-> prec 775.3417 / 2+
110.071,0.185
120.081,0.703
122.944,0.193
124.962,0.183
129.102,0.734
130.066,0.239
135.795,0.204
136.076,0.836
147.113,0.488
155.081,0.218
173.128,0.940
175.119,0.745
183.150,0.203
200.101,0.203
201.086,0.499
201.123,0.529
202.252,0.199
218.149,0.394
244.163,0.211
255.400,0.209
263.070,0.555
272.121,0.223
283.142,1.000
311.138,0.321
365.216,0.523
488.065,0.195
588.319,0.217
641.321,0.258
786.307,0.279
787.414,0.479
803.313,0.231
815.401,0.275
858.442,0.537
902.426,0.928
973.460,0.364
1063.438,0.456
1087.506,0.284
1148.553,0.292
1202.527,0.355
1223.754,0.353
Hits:
1. SLM(+15.99)DNASSSFEFAK (prob. 90%)
Mods: oxidation on M3; Theoretical neutral mass: 1548.6766 Da; Explained intensity: 42%; Backbone bonds with an ion: 10 of 13; Source protein: Intraflagellar transport protein 56 (IFT56, A0AVF1); Protein positions: 244-257; Species: Homo sapiens; Measured neutral mass: 1548.669 Da; Order not shown by the fragments: S1-L2, F10-E11
Annotated peaks: [(120.081, "immonium F"), (129.102, "y1-18"), (147.113, "y1"), (173.128, "a2"), (201.123, "b2"), (218.149, "y2"), (365.216, "y3"), (641.321, "y5"), (815.401, "y7"), (902.426, "y8"), (973.460, "y9"), (1087.506, "y10"), (1202.527, "y11")]

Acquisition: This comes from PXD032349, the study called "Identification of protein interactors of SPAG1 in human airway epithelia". The specimen is from Homo sapiens. The proteins were cleaved with trypsin. Instrument = Q Exactive HF; fragmentation = HCD.